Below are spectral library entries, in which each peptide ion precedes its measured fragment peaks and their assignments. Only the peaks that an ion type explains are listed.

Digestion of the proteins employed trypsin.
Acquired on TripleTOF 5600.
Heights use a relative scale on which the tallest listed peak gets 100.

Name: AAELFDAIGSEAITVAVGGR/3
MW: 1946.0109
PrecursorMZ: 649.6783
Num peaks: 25
143.082 11 b2
232.143 10 y2
263.106 10 internal-FD
272.125 37 b3
289.164 31 y3
334.140 11 internal-FDA
371.205 11 y4-NH3
388.232 49 y4
459.269 100 y5
532.273 12 b5
558.336 38 y6
615.347 8 y13²⁺
659.388 87 y7
718.339 17 b7
772.478 26 y8
831.431 22 b8
843.500 17 y9
888.458 9 b9
1104.518 8 b11
1116.614 22 y12
1157.566 9 b12-H2O
1175.567 15 b12
1371.683 9 b14-H2O
1470.773 19 b15-H2O
1488.758 8 b15
Posterior probability: 0.99

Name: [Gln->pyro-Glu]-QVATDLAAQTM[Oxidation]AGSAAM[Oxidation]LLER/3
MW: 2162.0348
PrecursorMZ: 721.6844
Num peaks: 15
282.143 42 b3
304.161 51 y2
365.183 48 b4-H2O
383.189 56 b4
480.213 51 b5-H2O
498.210 98 b5
611.297 89 b6
677.365 48 y5
682.333 76 b7
697.340 29 y13-NH3²⁺
748.404 66 y6
906.470 43 y8
1181.585 64 y11
1552.758 100 y15
1780.863 37 y17
Posterior probability: 0.99

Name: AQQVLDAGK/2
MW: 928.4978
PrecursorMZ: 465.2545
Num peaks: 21
129.102 28 y1-H2O
147.111 15 y1
183.077 28 b2-NH3
187.070 10 internal-DA
200.100 52 b2
204.133 31 y2
229.118 23 internal-LD
275.173 55 y3
311.135 12 b3-NH3
356.706 11 y7-H2O²⁺
372.184 11 y4-H2O
390.198 47 y4
420.732 11 y8-H2O²⁺
427.225 10 b4
456.247 12 prec-H2O²⁺
503.286 68 y5
602.352 71 y6
712.402 25 y7-H2O
713.384 37 y7-NH3
730.417 100 y7
841.454 33 y8-NH3
Posterior probability: 0.99

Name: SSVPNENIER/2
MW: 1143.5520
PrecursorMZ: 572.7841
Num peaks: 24
157.059 3 b2-H2O
175.073 4 b2
175.120 6 y1
212.102 6 internal-PN
228.136 6 internal-NI
244.091 4 internal-NE
256.131 21 b3-H2O
274.142 4 b3
304.163 4 y2
341.148 3 internal-PNE
358.139 2 internal-NEN
417.250 2 y3
427.218 2 y7-H2O²⁺
427.706 3 y7-NH3²⁺
436.219 50 y7²⁺
455.190 4 internal-PNEN
485.751 10 y8²⁺
531.286 6 y4
642.323 3 y5-H2O
660.332 10 y5
697.318 3 internal-PNENIE
774.373 23 y6
871.427 100 y7
970.493 3 y8
Posterior probability: 0.99